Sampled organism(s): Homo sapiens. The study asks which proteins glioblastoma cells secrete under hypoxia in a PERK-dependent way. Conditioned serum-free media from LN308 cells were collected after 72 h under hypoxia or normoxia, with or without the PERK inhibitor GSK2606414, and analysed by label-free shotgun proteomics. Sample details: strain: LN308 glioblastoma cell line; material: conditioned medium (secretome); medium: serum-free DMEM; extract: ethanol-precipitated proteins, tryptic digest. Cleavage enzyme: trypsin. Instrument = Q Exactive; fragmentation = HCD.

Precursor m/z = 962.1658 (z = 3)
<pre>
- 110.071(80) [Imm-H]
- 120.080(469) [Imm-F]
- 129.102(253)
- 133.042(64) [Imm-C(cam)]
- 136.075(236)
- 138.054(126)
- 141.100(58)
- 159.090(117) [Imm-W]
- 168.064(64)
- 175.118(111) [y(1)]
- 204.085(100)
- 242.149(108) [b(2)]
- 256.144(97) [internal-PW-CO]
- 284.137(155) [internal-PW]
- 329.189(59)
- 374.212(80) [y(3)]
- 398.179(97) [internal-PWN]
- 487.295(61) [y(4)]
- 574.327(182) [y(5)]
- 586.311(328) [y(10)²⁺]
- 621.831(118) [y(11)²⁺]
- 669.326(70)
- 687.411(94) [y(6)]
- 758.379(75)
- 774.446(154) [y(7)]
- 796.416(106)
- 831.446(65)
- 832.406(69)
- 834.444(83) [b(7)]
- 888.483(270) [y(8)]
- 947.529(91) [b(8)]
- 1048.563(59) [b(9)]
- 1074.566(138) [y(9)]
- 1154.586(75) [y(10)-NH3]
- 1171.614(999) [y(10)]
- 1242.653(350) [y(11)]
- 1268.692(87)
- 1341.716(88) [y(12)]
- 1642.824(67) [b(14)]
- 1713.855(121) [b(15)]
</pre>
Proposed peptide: LQDGLLH(+57.02)ITTC(+57.02)SFVAPWNSLSLAQR (low)
Neutral mass: 2883.476 Da